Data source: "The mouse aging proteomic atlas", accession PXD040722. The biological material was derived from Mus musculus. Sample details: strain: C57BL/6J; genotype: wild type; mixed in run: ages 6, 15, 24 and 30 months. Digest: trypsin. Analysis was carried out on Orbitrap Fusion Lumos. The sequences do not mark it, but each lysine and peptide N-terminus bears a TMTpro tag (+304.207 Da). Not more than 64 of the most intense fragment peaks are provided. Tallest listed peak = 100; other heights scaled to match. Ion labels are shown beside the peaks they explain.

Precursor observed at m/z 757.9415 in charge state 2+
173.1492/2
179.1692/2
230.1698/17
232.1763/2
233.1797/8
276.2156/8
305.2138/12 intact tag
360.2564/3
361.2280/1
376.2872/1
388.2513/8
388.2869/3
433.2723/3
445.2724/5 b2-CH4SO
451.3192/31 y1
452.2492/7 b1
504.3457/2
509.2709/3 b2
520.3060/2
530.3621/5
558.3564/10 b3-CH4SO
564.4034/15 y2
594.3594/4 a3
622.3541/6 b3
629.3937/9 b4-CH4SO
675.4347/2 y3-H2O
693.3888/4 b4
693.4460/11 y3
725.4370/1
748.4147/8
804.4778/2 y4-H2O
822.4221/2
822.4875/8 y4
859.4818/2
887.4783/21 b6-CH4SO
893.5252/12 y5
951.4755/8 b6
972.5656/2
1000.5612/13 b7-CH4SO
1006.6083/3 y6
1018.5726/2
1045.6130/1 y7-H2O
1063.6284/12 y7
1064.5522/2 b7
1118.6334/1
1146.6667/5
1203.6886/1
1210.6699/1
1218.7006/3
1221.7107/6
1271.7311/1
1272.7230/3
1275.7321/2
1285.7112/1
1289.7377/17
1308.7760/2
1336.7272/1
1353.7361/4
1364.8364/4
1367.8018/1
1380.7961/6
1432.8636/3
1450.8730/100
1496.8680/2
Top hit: M[Oxidation]GLAEEIK
Chance of being right: 99%
Competing matches: none
Modified residues: oxidation on M1; Formula: C54[13C]14H117N11[15N]4O20S; Precursor error: +0.9 ppm; Share of listed intensity explained: 45%; Cleavages seen: 7 of 7; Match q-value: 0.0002; Protein match: Acetyl-CoA carboxylase 2 (Acacb, E9Q4Z2); Residues: 1825-1832